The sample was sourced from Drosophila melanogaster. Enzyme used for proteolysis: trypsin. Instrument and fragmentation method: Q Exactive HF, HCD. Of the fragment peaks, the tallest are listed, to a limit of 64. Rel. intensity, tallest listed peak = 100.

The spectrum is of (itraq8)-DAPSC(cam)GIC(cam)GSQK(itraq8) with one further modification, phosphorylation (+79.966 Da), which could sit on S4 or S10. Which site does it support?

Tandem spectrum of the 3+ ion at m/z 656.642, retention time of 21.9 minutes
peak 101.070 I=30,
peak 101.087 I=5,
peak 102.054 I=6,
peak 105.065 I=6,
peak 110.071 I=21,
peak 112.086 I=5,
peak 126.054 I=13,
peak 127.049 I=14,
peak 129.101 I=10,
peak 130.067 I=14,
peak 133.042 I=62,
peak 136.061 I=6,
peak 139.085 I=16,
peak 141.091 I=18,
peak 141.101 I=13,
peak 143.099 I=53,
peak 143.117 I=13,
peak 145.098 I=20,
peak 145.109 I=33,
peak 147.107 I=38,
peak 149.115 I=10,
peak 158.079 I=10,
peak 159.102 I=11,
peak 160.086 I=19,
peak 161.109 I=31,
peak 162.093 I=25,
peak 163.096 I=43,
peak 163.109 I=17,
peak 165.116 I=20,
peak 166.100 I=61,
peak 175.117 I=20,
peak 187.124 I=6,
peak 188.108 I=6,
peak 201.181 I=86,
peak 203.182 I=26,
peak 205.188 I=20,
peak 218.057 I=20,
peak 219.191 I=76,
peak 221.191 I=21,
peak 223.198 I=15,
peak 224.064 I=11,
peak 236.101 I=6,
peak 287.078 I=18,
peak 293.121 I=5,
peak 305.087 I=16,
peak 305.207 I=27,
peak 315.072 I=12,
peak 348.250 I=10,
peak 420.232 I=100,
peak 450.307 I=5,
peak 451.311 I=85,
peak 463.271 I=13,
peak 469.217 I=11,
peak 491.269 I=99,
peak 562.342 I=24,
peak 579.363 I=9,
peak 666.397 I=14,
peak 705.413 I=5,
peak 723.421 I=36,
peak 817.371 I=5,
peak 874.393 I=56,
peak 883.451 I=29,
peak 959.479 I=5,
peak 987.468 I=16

Localization to S4 is in line with y(3) at 666.397, y(4) at 723.421 and y(5) at 883.451; localization to S10 is not. (itraq8)-DAPS(ph)C(cam)GIC(cam)GSQK(itraq8), modified at S4.

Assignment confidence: 99%
Explained peaks:
420.23  b(1)
491.27  b(2)
451.31  y(1)
133.04  imm(C(cam))
874.39  b(6)-H3PO4
723.42  y(4)
101.07  imm(Q)
883.45  y(5)
305.21  whole tag
562.34  y(2)-NH3
287.08  internal-C(cam)GS-H2O
305.09  internal-C(cam)GS
987.47  b(7)-H3PO4
666.40  y(3)
463.27  a(2)
579.36  y(2)
817.37  b(5)-H3PO4
705.41  y(4)-H2O